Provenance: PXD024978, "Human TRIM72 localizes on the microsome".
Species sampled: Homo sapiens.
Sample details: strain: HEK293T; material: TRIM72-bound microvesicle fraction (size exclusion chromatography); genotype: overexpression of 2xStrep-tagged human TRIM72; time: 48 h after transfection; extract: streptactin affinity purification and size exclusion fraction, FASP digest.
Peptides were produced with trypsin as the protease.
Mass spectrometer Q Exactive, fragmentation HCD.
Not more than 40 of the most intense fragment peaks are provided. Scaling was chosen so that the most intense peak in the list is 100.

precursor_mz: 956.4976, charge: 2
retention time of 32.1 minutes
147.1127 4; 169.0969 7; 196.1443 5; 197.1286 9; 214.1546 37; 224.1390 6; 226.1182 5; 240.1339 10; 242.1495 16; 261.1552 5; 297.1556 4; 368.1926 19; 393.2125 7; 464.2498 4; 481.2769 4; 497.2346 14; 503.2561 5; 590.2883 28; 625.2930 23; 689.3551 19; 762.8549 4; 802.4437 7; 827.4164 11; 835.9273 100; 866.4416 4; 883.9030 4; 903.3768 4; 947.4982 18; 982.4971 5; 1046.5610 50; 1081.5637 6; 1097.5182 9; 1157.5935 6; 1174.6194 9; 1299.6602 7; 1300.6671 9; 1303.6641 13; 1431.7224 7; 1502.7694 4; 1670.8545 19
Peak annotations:
147.1127 y1
169.0969 internal PA
214.1546 a2
224.1390 b2-H2O
226.1182 internal QP
240.1339 internal PAA
242.1495 b2
261.1552 y2
368.1926 internal PAAQ
393.2125 b4-NH3
464.2498 b5-NH3
481.2769 b5
497.2346 internal PAAQE
503.2561 y4
590.2883 y5
625.2930 internal PAAQEQ
689.3551 y6
802.4437 y7
827.4164 y15-NH3++
835.9273 y15++
866.4416 b8
947.4982 p-H2O++
1046.5610 y9
1157.5935 y10-NH3
1174.6194 y10
1303.6641 y11
1431.7224 y12
1502.7694 y13
1670.8545 y15
ID: QIPAAQEQPFIVSNQNK
Confidence in the match: near certain
Other candidates: none found
Mods: none; Molecular formula: C84H134N24O27; Calculated mass: 1910.9850 Da; Precursor mass error: -2.3 ppm; Matched intensity: 88%; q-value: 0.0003; Organism: Homo sapiens